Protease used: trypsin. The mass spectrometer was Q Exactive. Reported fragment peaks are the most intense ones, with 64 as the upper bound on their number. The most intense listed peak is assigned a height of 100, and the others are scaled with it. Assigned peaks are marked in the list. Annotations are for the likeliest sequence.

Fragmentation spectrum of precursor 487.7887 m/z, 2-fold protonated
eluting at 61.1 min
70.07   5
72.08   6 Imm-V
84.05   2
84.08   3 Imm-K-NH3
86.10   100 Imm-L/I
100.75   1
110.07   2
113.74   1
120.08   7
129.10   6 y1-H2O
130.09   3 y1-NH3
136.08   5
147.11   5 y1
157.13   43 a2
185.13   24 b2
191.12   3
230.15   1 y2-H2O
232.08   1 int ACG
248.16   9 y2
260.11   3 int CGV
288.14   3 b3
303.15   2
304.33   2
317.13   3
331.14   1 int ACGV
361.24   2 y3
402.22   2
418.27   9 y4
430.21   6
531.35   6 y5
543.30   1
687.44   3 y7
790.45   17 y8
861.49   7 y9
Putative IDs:
1. LACGVIGITK, 99%
Modified residues: none | Chemical formula: C43H79N11O12S | Calculated monoisotopic mass: 973.5630 Da | Mass error: -0.2 ppm | Matched intensity: 86% | Bonds covered: 8 of 9 | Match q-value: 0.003 | Residues the ladder does not order: G4-V5